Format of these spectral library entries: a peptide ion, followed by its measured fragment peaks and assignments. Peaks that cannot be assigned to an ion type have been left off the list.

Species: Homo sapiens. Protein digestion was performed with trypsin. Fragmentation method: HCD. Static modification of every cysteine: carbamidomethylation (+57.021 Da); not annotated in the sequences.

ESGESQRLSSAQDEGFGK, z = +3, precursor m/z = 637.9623
147.113 <1485> = y1
187.072 <8537> = int. GE
189.089 <2788> = a2
199.072 <1806> = b2-H2O
204.135 <5282> = y2
274.103 <1303> = b3
351.201 <1699> = y3
385.136 <1905> = b4-H2O
408.226 <5102> = y4
519.260 <1389> = y5-H2O
537.266 <5887> = y5
652.293 <10000> = y6
711.849 <1575> = y13^2
755.365 <9938> = y14^2
756.334 <7911> = b7-H2O
762.346 <1422> = y7-H2O
763.332 <4746> = y7-NH3
780.353 <6479> = y7
848.401 <5735> = y16^2
851.393 <4554> = y8
869.417 <3087> = b8-H2O
891.920 <2870> = y17^2
892.421 <3785> = y17^2 13C
938.426 <6503> = y9
956.446 <2917> = b9-H2O
1025.449 <7843> = y10
P(correct): 0.99

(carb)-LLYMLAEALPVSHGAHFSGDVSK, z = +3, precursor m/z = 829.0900
120.081 <1763> = imm(F)
129.103 <2974> = a1
136.076 <2153> = imm(Y)
147.113 <969> = y1
157.098 <4172> = b1
201.088 <1320> = int. AE
234.145 <1259> = y2
267.117 <935> = int. YM-CO
270.182 <10000> = b2
272.125 <2273> = int. AEA
295.112 <1003> = int. YM
333.216 <977> = y3
385.208 <1456> = int. LAEA
433.246 <8462> = b3
564.286 <3494> = b4
592.297 <1177> = y6
677.371 <1406> = b5
712.851 <6694> = y14^2
739.361 <1261> = y7
769.390 <1624> = y15^2
804.913 <1392> = y16^2
869.433 <1802> = y17^2
904.952 <3235> = y18^2
961.494 <2014> = y19^2
1004.479 <1604> = y10
1027.014 <1121> = y20^2
1027.513 <1733> = y20^2 13C
1228.572 <1210> = y12
1424.694 <4692> = y14
P(correct): 0.99

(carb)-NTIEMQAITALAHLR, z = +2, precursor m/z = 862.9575
175.120 <5259> = y1
187.144 <2242> = int. TI-CO
197.129 <3557> = int. TI-H2O
215.140 <1956> = int. TI
241.094 <3687> = b2-H2O
259.105 <6680> = b2
288.204 <10000> = y2
354.178 <3652> = b3-H2O
372.189 <4229> = b3
496.302 <2485> = y4
501.230 <4897> = b4
680.423 <2408> = y6
781.471 <6704> = y7
831.367 <3369> = b7
894.560 <5225> = y8
965.595 <7817> = y9
1093.658 <4678> = y10
1224.694 <5405> = y11
1353.735 <5210> = y12
1354.735 <5493> = y12 13C
P(correct): 0.99

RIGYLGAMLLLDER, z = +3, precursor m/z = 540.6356
136.076 <2927> = imm(Y)
175.119 <2944> = y1
199.181 <2222> = int. LL-CO
227.176 <992> = int. LL
304.162 <10000> = y2
419.188 <2178> = y3
490.278 <1356> = b4
532.273 <4553> = y4
645.358 <7295> = y5
660.384 <3293> = b6
703.427 <2786> = a7
731.421 <7261> = b7
758.441 <3635> = y6
834.466 <3289> = a8
862.461 <6470> = b8
889.485 <1268> = y7
947.550 <1733> = a9
975.546 <2234> = b9
P(correct): 0.99